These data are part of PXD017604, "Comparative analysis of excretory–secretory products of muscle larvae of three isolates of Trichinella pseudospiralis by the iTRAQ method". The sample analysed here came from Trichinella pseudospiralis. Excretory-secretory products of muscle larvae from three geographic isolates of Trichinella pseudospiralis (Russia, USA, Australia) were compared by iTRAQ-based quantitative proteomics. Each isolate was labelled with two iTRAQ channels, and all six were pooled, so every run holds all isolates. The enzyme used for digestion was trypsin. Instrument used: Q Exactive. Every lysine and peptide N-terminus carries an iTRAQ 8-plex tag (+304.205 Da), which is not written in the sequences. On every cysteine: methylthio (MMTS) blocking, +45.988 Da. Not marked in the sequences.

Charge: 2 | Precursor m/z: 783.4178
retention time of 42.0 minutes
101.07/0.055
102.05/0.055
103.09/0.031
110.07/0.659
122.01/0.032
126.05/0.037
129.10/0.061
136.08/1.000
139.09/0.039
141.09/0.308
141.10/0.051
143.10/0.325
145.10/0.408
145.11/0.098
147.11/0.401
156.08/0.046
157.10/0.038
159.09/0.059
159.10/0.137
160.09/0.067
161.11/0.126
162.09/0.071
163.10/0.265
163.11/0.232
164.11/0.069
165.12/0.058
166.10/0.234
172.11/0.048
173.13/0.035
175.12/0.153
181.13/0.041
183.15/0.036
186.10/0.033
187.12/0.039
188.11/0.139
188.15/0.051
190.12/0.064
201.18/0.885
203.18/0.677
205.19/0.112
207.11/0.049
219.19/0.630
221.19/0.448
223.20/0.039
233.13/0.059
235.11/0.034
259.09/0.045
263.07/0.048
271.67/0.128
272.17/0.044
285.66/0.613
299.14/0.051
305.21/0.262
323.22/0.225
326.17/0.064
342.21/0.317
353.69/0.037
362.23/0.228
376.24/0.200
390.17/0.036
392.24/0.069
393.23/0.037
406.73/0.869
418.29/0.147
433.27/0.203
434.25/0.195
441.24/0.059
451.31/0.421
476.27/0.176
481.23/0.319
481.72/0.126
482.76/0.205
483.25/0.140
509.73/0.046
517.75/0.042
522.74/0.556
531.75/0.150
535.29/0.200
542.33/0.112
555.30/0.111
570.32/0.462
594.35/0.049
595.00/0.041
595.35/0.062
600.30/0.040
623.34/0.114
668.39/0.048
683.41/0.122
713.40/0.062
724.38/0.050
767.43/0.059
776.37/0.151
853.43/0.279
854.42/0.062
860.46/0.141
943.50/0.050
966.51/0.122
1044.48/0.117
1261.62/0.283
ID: GNFTELCK (confidence 0.90)
Elemental formula: C54[13C]14H112N16[15N]2O19S2 | Theoretical neutral mass: 1564.8203 Da | Mass error: +0.5 ppm | Bonds covered: 7 of 7 | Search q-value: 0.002 | Order not fixed by the main ion series: none
Peak annotations: E immonium (102.05), intact tag (305.21), b1 (362.23), y1 (451.31), b2 (476.27), a3 (595.35), b3 (623.34), y3 (713.40), b4 (724.38), b5 (853.43), b6 (966.51)